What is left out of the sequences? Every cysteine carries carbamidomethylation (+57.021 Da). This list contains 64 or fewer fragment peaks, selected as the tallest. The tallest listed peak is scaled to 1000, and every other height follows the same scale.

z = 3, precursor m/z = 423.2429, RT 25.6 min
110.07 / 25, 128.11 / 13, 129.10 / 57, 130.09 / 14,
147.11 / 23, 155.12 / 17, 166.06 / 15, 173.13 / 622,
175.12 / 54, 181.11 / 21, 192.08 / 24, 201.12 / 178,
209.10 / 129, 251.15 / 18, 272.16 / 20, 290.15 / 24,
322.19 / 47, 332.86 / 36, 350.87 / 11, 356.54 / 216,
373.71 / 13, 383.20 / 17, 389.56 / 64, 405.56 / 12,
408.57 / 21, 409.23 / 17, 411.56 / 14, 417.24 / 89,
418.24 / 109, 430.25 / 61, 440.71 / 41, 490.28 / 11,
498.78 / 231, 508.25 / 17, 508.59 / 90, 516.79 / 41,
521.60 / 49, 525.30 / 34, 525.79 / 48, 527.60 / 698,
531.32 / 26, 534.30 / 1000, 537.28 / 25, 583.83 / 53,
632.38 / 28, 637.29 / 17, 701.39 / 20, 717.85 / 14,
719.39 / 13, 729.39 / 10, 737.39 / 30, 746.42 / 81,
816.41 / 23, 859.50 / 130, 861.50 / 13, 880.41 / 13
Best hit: TVAHLNTLKDR
ID confidence: 0.99
Formula: C54H94N18O17; Calculated monoisotopic mass: 1266.7044 Da; Precursor error: +1.9 ppm; Matched intensity: 73%; Observed mass: 1266.707 Da; Residues whose order the peaks leave open: none
Peak annotations:
110.07 / 25 (immonium H), 128.11 / 13 (none), 129.10 / 57 (none), 130.09 / 14 (none),
147.11 / 23 (none), 155.12 / 17 (none), 166.06 / 15 (none), 173.13 / 622 (a_2),
175.12 / 54 (y_1), 181.11 / 21 (internal AH-28), 192.08 / 24 (none), 201.12 / 178 (b_2),
209.10 / 129 (internal AH), 251.15 / 18 (internal HL), 272.16 / 20 (b_3), 290.15 / 24 (y_2),
322.19 / 47 (internal AHL), 332.86 / 36 (y_8^3), 350.87 / 11 (none), 356.54 / 216 (y_9^3),
373.71 / 13 (y_6^2), 383.20 / 17 (none), 389.56 / 64 (y_10^3), 405.56 / 12 (none),
408.57 / 21 (none), 409.23 / 17 (b_4), 411.56 / 14 (none), 417.24 / 89 (p-18^3),
418.24 / 109 (y_3), 430.25 / 61 (y_7^2), 440.71 / 41 (none), 490.28 / 11 (y_8-17^2),
498.78 / 231 (y_8^2), 508.25 / 17 (none), 508.59 / 90 (none), 516.79 / 41 (none),
521.60 / 49 (none), 525.30 / 34 (y_9-18^2), 525.79 / 48 (y_9-17^2), 527.60 / 698 (none),
531.32 / 26 (y_4), 534.30 / 1000 (y_9^2), 537.28 / 25 (none), 583.83 / 53 (y_10^2),
632.38 / 28 (y_5), 637.29 / 17 (none), 701.39 / 20 (none), 717.85 / 14 (none),
719.39 / 13 (b_7-18), 729.39 / 10 (y_6-17), 737.39 / 30 (b_7), 746.42 / 81 (y_6),
816.41 / 23 (none), 859.50 / 130 (y_7), 861.50 / 13 (none), 880.41 / 13 (none)

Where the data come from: Sample species: Homo sapiens. The digesting enzyme was trypsin. Fragmented using HCD.